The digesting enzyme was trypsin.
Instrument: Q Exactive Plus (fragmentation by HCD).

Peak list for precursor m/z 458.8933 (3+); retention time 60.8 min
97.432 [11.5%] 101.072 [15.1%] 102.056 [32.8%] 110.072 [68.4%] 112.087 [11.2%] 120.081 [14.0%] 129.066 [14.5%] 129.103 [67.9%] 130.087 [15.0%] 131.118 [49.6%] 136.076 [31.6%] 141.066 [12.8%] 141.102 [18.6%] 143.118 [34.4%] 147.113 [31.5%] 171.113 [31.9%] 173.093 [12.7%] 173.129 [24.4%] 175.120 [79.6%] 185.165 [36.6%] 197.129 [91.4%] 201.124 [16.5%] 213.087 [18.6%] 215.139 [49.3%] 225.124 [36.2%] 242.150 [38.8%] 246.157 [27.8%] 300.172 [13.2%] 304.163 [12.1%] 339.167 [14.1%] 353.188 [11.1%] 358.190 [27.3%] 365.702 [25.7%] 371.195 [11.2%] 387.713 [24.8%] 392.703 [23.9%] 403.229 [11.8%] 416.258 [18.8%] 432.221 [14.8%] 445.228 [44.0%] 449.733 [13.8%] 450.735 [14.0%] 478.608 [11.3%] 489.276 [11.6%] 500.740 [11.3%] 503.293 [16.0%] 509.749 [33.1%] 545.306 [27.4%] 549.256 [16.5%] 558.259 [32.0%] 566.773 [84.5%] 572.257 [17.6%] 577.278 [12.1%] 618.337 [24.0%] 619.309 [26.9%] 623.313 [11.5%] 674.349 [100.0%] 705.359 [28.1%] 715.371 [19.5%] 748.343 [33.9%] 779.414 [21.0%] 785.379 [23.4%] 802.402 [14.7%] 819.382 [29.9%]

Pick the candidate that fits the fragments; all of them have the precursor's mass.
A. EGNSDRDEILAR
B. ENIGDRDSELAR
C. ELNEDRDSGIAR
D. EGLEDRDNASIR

Best fit: C
Matched fragment ions of the b and y series: 3 for A, 4 for B, 9 for C and 2 for D.

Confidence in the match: high
Annotated peaks:
y10²⁺	566.77
y1	175.12
a2	215.14
y8²⁺	445.23
internal GIA	242.15
b2-H2O	225.12
y9²⁺	509.75
a1	102.06
y10-NH3²⁺	558.26
y2	246.16
y7²⁺	387.71
y4	416.26
y5	503.29
b3-H2O	339.17
y11²⁺	623.31
y9-H2O²⁺	500.74
Imm-R-NH3	112.09